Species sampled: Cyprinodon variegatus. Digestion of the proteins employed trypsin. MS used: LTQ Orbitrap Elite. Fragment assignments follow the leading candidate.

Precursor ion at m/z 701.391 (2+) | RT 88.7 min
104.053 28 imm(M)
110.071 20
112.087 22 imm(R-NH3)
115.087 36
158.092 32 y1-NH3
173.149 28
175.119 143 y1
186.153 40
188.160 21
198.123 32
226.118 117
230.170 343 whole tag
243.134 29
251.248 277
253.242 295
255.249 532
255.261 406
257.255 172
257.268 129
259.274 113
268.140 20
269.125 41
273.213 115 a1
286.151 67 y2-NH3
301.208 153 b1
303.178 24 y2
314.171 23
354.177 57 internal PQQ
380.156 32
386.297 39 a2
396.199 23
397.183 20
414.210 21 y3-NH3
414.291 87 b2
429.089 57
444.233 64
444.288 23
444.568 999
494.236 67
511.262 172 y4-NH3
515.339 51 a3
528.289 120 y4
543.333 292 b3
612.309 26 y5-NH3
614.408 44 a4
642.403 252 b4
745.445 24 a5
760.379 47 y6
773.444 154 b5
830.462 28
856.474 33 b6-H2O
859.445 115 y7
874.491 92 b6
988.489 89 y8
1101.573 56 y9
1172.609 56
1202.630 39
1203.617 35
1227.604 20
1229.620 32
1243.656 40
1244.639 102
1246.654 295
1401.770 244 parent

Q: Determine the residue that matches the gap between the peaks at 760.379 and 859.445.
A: A residue mass of 99.068, that of valine (V), matches the observed gap of 99.066.

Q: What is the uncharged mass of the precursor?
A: That works out to 1400.767 Da: (m/z − 1.00728) × 2.

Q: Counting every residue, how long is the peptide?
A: 10 residues long.

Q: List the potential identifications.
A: [TMT6plex]-ALEVMTPQQR (99%)

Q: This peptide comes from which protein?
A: Farnesyl pyrophosphate synthase (A0A3Q2DIQ9), residues 288 to 297; the same sequence is also encoded elsewhere (other genes: 1).

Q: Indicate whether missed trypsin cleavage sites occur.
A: Missed cleavages: none.

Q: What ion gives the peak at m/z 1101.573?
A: The identity of the m/z 1101.573 peak is y9: the last 9 residues (LEVMTPQQR), charge 1+.

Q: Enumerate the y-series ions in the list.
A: y1, y2, y4, y6, y7, y8 and y9.